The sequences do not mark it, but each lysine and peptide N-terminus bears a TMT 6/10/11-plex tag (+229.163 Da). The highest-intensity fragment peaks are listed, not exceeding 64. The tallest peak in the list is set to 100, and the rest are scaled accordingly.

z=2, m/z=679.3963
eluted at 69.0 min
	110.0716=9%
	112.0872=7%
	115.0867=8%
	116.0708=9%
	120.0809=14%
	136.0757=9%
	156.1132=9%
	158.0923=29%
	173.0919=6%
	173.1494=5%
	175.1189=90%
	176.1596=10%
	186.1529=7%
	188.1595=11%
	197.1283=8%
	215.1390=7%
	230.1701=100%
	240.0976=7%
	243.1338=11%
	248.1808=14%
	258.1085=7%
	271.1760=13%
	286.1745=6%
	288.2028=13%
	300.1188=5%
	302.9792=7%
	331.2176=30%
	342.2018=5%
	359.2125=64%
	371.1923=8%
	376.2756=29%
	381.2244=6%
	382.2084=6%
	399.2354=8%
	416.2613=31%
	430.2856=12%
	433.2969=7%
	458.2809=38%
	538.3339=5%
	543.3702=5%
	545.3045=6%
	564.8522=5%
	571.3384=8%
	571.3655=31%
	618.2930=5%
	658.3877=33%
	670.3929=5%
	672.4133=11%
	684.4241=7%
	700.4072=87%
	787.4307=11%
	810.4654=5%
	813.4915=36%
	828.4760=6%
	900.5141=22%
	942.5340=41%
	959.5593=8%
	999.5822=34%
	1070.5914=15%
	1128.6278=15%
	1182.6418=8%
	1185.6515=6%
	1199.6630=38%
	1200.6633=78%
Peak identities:
ion	m/z
y1	175.1189
y2	288.2028
y3	416.2613
y4	545.3045
y5	658.3877
y6	787.4307
y7	900.5141
y8	999.5822
b1	359.2125
b2	458.2809
b3	571.3655
b4	700.4072
b5	813.4915
b6	942.5340
b7	1070.5914
y1-NH3	158.0923
y2-NH3	271.1760
y3-NH3	399.2354
a1	331.2176
a2	430.2856
a3	543.3702
a4	672.4133
p-H2O++	670.3929
LE-CO internal	215.1390
EQ-H2O internal	240.0976
LE internal	243.1338
EQ internal	258.1085
VLE internal	342.2018
LEQ internal	371.1923
immonium R-NH3	112.0872
whole tag	230.1701
Sequence: EVLELEQLR
Confidence: 0.99
PTMs: only the fixed ones; Chemical formula: C57[13C]4H105N14[15N]O19; Calculated monoisotopic mass: 1356.7816 Da; Precursor error: -2.6 ppm; Cleavages seen: 8 of 8; From protein: Synemin (SYNM, A0A9L0S1K2); Organism: Equus caballus; Measured neutral mass: 1356.778 Da

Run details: organism=Equus caballus. Sample details: strain: Warmblood; material: gluteus medius muscle; mixed groups: myofibrillar myopathy and control horses in one TMT10 set; extract: RIPA buffer protein extract, tryptic peptides. Peptides were generated by digestion with trypsin. Run on Q Exactive HF.